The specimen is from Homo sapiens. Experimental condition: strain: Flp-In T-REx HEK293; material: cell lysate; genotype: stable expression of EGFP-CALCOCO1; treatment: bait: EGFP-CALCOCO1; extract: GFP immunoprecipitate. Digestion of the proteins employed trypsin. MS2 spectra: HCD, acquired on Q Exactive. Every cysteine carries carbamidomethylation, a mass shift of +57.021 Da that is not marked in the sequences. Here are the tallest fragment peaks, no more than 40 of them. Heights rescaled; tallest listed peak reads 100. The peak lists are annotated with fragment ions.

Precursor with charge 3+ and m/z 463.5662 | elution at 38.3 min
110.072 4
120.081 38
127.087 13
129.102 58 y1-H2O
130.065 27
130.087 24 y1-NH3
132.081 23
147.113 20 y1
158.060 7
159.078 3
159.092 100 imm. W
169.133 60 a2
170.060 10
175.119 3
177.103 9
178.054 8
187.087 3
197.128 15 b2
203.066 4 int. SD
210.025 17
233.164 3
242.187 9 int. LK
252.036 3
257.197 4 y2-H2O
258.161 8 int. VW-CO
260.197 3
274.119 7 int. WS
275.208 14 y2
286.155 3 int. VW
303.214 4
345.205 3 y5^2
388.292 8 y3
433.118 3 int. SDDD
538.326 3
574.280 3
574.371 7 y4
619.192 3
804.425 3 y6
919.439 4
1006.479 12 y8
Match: PVWSDDDWLKK (prob. 99%)
PTMs: none; Elemental formula: C65H93N15O19; Theoretical neutral mass: 1387.6772 Da; Mass error: -0.3 ppm; Intensity explained: 65%; Cleavages seen: 8 of 10; Source protein: Peptidyl-prolyl cis-trans isomerase E (PPIE, Q9UNP9); Neutral mass: 1387.677 Da; Residues the ladder does not order: P1-V2, S4-D5